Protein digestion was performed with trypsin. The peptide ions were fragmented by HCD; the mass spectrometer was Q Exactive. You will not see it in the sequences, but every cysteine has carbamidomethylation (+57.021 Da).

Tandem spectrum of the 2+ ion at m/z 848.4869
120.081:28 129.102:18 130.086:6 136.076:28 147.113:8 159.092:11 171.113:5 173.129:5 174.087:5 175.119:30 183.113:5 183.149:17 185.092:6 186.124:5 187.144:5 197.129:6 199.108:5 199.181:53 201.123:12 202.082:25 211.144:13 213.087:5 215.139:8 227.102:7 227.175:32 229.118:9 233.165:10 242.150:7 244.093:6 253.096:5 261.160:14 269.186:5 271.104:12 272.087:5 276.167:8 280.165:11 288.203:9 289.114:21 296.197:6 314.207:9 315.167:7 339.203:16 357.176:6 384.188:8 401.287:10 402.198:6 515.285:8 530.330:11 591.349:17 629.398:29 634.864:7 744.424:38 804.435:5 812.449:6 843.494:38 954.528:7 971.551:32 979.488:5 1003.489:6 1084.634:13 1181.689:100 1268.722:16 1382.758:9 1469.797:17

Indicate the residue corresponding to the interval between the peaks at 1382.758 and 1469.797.
The difference is 87.039, which corresponds to serine (S), residue mass 87.032.

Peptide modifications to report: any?
Nope.

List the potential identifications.
* LLSNSPLQVDVELLR [almost certain, 99%]

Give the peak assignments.
173.129,int. LS-CO
174.087,int. SN-CO
175.119,y1
183.113,int. LS-H2O
183.149,int. PL-CO
185.092,int. SP
199.181,a2
201.123,int. LS
202.082,int. SN
211.144,int. PL
227.175,b2
229.118,int. VE
242.150,int. LQ
271.104,int. SNS-H2O
288.203,y2
289.114,int. SNS
296.197,b3-H2O
314.207,b3
315.167,int. LSN
339.203,int. PLQ
401.287,y3
402.198,int. LSNS
515.285,b5
530.330,y4
591.349,y10(2+)
629.398,y5
634.864,y11(2+)
744.424,y6
843.494,y7
954.528,y8-NH3
971.551,y8
1084.634,y9
1181.689,y10
1268.722,y11
1382.758,y12
1469.797,y13

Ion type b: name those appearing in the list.
b2, b3 and b5.

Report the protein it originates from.
Homoserine O-succinyltransferase (metAS, B6EKK3), residues 57 to 71.

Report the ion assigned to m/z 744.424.
The ion observed at m/z 744.424 is y6. It represents the last 6 residues (DVELLR), charge 1+.

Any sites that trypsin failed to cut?
Missed sites: 0.